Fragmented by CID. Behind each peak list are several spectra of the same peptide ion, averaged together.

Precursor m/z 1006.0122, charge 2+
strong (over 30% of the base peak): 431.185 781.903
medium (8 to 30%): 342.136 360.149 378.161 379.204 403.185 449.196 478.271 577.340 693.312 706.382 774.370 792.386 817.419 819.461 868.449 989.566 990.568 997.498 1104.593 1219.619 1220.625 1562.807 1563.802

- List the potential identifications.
  EFTAPFVDDGLLEVVGFR
Conf.: 0.99

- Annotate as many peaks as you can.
  781.903 y14++ | 431.185 b4-H2O | 449.196 b4 | 817.419 y15++ | 378.161 b3 | 819.461 y7 | 997.498 p-NH3++ | 360.149 b3-H2O | 792.386 b7 | 1220.625 y11 iso1 | 379.204 y3 | 706.382 y6 | 1219.619 y11 | 577.340 y5 | 774.370 b7-H2O | 1563.802 y14 iso1 | 478.271 y4 | 990.568 y9 iso1 | 1562.807 y14 | 989.566 y9 | 693.312 b6 | 1104.593 y10

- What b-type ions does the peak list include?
  b3, b4, b6 and b7.

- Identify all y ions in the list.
  y3, y4, y5, y6, y7, y9, y10, y11, y14 and y15.

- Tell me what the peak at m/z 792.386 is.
  m/z 792.386 is due to b7, that is, the first 7 residues (EFTAPFV), charge 1+.